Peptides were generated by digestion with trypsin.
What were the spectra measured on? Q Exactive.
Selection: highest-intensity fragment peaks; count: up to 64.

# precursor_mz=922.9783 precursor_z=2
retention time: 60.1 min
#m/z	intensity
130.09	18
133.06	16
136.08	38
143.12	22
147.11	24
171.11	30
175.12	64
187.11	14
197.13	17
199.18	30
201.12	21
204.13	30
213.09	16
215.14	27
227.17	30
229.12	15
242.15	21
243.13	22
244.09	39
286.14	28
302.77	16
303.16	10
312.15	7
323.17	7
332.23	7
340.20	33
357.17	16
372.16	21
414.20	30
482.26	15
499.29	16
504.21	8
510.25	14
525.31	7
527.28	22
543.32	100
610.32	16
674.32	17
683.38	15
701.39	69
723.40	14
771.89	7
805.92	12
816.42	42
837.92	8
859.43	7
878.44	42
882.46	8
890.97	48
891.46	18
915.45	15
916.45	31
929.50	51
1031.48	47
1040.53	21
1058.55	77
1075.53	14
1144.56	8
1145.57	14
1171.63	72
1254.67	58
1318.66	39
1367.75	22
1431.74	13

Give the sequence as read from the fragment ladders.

With a charge of 2+, the precursor at m/z 922.9783 amounts to 1843.942 Da as a neutral molecule.

y series | from C-terminus | start H2O + H+ (19.018):
y1 147.11: +128.09 = K
y2 204.13: +57.02 = G
y3 332.23: +128.10 = K
y5 543.32: +211.09 = perhaps N + P (order unknown)
y7 701.39: +158.07 = perhaps A + S, or G + T (order unknown)
y8 816.42: +115.03 = D
y9 929.50: +113.08 = L/I
y10 1058.55: +129.05 = E
y11 1171.63: +113.08 = L/I
y12 1318.66: +147.03 = M(+15.99)
y13 1431.74: +113.08 = L/I
Subtract the last y ion from the whole peptide (MH+): 413.21 = a gap (residues unknown)

Take a proton (1.007) as the start and read the b series from the N-terminus:
b2 171.11: +170.10 = perhaps A + V, or G + L/I (order unknown)
b3 286.14: +115.03 = D
b4 414.20: +128.06 = Q
b5 527.28: +113.08 = L/I
b6 674.32: +147.04 = M(+15.99)
b8 916.45: +242.13 = perhaps E + L/I, or K + N (order unknown)
b10 1144.56: +228.11 = perhaps D + L/I, or E + V, or M + P (order unknown)

Sequence with mass gaps: [170.10 Da]DQLM[Oxidation]LELD[158.07 Da][211.09 Da]KGK. Mass does not tell L from I, so L stands for either.

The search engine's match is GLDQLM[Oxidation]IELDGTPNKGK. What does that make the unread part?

170.10 Da is GL, whose residues add up to 170.106.
158.07 Da is GT, whose residues add up to 158.069.
211.09 Da is PN, whose residues add up to 211.096.
The peptide's calculated mass is 1843.935 Da.

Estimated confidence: confident
Annotation: 130.09 y_1-NH3, 143.12 a_2, 147.11 y_1, 171.11 b_2, 187.11 y_2-NH3, 201.12 internal LD-CO, 204.13 y_2, 215.14 internal IE-CO, 229.12 internal LD, 242.15 internal QL, 243.13 internal IE, 244.09 internal DQ, 286.14 b_3, 332.23 y_3, 340.20 internal PNK, 357.17 internal LDQ, 414.20 b_4, 499.29 a_5, 504.21 internal DQLM[Oxidation], 510.25 b_5-NH3, 527.28 b_5, 543.32 y_5, 610.32 b_6-CH4SO, 674.32 b_6, 683.38 y_7-H2O, 701.39 y_7, 723.40 b_7-CH4SO, 771.89 y_14-NH3^2+, 805.92 y_15-CH4SO^2+, 816.42 y_8, 837.92 y_15^2+, 890.97 prec-CH4SO^2+, 916.45 b_8, 929.50 y_9, 1040.53 y_10-H2O, 1058.55 y_10, 1144.56 b_10, 1171.63 y_11, 1254.67 y_12-CH4SO, 1318.66 y_12, 1367.75 y_13-CH4SO, 1431.74 y_13